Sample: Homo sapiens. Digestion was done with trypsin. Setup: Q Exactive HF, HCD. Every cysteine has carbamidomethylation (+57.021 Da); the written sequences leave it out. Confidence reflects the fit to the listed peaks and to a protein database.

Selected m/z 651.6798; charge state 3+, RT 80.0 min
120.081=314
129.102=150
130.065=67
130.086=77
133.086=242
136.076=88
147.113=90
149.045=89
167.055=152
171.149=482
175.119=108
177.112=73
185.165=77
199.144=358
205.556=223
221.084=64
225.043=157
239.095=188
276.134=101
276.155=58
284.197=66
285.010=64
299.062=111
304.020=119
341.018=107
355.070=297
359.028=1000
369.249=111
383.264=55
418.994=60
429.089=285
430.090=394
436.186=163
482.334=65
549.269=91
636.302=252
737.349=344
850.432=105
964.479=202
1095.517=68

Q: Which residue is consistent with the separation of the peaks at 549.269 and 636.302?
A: A difference of 87.033 is observed; it matches serine (S), residue mass 87.032.

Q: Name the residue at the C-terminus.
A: Lysine, written K.

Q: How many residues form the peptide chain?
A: Length: 17 residues.

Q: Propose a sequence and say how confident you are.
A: VVLGIFQTMNLTSLCEK (99%)

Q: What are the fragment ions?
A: 171.15 = a2, 199.14 = b2, 737.35 = y6, 120.08 = imm F, 636.30 = y5, 964.48 = y8, 436.19 = y3, 129.10 = y1-H2O, 369.25 = b4, 850.43 = y7, 549.27 = y4, 147.11 = y1, 130.09 = y1-NH3, 1095.52 = y9, 284.20 = int LGI, 482.33 = b5, 276.16 = y2, 383.26 = int VLGI